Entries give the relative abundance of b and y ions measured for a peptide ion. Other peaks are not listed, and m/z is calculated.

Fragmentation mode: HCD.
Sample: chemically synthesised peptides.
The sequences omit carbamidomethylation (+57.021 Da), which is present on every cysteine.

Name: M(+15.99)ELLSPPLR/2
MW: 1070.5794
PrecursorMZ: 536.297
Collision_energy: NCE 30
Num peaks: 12
175.12 8 y1
241.66 1 y4^2
277.09 58 b2
385.26 5 y3
390.17 80 b3
482.31 71 y4
503.25 7 b4
569.34 100 y5
590.29 4 b5
682.42 96 y6
795.51 59 y7
924.55 10 y8

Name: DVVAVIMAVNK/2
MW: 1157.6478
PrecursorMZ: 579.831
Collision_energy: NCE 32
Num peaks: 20
147.11 6 y1
215.10 100 b2
261.16 29 y2
314.17 59 b3
338.20 1 y6^2
360.22 17 y3
385.21 49 b4
387.73 3 y7^2
423.25 1 y8^2
431.26 24 y4
472.78 1 y9^2
484.28 14 b5
562.30 41 y5
597.36 4 b6
675.39 66 y6
728.40 1 b7
774.45 54 y7
799.44 2 b8
845.49 75 y8
944.56 34 y9

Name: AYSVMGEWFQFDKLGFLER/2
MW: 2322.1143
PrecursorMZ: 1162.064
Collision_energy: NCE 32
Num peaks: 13
175.12 29 y1
235.11 27 b2
322.14 50 b3
621.34 32 y5
734.42 42 y6
862.51 65 y7
977.54 30 y8
1045.01 25 y17^2
1124.61 48 y9
1252.67 56 y10
1399.74 100 y11
1585.82 65 y12
1771.88 52 y14

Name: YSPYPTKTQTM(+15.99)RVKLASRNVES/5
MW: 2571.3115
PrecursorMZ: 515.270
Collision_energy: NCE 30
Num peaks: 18
106.05 23 y1
251.10 26 b2
348.16 4 b3
469.26 2 y12^3
502.28 1 y9^2
579.31 4 y15^3
604.32 2 b15^3
622.01 6 y16^3
655.69 5 y17^3
688.04 100 y18^3
691.34 4 y6
742.40 16 y19^3
753.91 2 y13^2
762.37 4 y7
868.46 5 y15^2
875.46 2 y8
932.51 4 y16^2
983.03 3 y17^2

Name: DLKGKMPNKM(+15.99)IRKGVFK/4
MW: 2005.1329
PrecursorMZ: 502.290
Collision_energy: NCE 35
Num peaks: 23
147.11 100 y1
197.13 5 y3^2
225.13 5 b6^3
229.12 27 b2
294.18 18 y2
337.19 9 b6^2
357.21 8 b3
385.72 3 b7^2
414.23 11 b4
445.26 47 y11^3
450.27 3 y4
488.94 4 y12^3
497.80 32 y8^2
542.33 23 b5
550.65 73 y14^3
561.84 11 y9^2
593.35 85 y15^3
618.87 13 y10^2
620.68 17 b16^3
667.39 66 y11^2
673.37 10 b6
732.91 19 y12^2
825.47 26 y14^2

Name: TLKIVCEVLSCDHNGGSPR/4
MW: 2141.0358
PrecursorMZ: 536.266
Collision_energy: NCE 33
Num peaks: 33
175.12 6 y1
215.14 9 b2
272.17 11 y2
343.23 4 b3
358.21 5 b6^2
359.20 6 y3
362.68 17 y7^2
400.51 1 y11^3
416.23 3 y4
420.19 7 y8^2
422.73 8 b7^2
456.32 9 b4
472.27 1 b8^2
473.25 18 y5
500.21 22 y9^2
543.72 100 y10^2
555.39 11 b5
587.29 31 y6
600.26 94 y11^2
643.31 7 y17^3
649.80 19 y12^2
714.32 7 y13^2
715.42 8 b6
724.35 16 y7
794.34 4 y14^2
839.38 11 y8
843.87 2 y15^2
844.46 28 b7
900.41 2 y16^2
943.53 5 b8
999.41 6 y9
1086.44 12 y10
1199.52 1 y11

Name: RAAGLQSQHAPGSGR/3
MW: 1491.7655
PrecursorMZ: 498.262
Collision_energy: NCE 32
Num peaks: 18
175.12 6 y1
237.13 3 y5^2
299.18 8 b6^2
341.17 12 y7^2
342.69 4 b7^2
356.20 3 b4
376.19 4 y4
448.72 2 y9^2
469.29 11 b5
473.25 100 y5
475.25 45 b9^2
510.77 21 b10^2
544.28 33 y6
597.35 12 b6
681.34 17 y7
684.38 8 b7
812.44 40 b8
896.43 3 y9

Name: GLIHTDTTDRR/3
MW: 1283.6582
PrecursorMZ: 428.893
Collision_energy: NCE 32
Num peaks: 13
166.11 10 y2^2
171.11 10 b2
175.12 45 y1
324.67 31 y5^2
331.22 15 y2
382.19 5 y6^2
421.26 3 b4
432.71 39 y7^2
501.24 100 y8^2
557.78 31 y9^2
648.34 5 y5
839.43 5 b8
864.42 3 y7